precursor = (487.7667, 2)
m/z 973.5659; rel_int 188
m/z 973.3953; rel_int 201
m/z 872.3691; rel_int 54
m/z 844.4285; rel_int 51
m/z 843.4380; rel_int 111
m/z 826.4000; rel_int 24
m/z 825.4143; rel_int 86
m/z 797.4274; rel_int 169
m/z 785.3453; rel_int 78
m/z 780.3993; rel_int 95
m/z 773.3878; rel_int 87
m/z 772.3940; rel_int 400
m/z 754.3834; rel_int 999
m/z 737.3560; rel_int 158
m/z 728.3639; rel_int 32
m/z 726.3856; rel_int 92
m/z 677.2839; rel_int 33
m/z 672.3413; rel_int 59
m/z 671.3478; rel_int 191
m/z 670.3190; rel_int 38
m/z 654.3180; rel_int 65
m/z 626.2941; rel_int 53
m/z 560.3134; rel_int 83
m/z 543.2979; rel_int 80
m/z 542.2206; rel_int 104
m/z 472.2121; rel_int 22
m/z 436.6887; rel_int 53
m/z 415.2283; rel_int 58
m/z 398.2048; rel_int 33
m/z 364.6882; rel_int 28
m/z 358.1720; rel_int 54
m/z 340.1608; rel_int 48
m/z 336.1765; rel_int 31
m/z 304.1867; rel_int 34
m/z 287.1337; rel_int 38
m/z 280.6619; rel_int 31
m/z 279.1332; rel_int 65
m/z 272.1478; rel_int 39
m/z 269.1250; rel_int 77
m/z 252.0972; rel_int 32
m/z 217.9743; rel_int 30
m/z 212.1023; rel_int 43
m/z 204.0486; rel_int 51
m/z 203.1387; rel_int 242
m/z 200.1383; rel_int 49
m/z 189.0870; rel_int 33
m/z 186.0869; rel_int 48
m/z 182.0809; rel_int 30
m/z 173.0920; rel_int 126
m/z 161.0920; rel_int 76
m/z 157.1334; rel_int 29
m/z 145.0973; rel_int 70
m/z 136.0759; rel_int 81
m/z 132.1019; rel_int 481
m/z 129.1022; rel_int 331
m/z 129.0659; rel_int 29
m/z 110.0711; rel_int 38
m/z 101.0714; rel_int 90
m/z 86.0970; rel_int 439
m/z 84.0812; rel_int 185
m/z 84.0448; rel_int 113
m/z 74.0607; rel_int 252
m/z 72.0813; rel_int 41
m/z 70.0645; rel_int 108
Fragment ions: 132.1019 = y1 | 203.1387 = y2 | 304.1867 = y3 | 200.1383 = b2 | 415.2283 = b4 | 272.1478 = b6++ | 671.3478 = b7 | 336.1765 = b7++ | 772.3940 = b8 | 843.4380 = b9 | 398.2048 = b4-NH3 | 654.3180 = b7-NH3 | 754.3834 = b8-H2O | 825.4143 = b9-H2O | 826.4000 = b9-NH3 | 129.0659 = int AG | 145.0973 = int TA-CO | 173.0920 = int TA | 186.0869 = int GQ | 269.1250 = int ASQ-H2O | 287.1337 = int ASQ | 358.1720 = int ASQA | 74.0607 = immonium T | 84.0448 = immonium Q-NH3 | 84.0812 = immonium K-NH3 | 86.0970 = immonium L/I | 101.0714 = immonium Q
Sequence: KASQAGQTAL
Confidence in the match: near certain, 99%
PTMs: none
Chemical formula: C40H71N13O15
Calculated monoisotopic mass: 973.5193 Da
Matched intensity: 61%
Stretches of unproven order: K1-A2, S3-Q4, A5-G6

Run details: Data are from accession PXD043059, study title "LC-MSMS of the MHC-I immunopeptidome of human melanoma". Species of origin: Homo sapiens. Sample conditions: extract: MHC class I immunoprecipitated peptides. Keep in mind that nobody digested this sample with a protease before measuring it. Instrument for these spectra: orbitrap.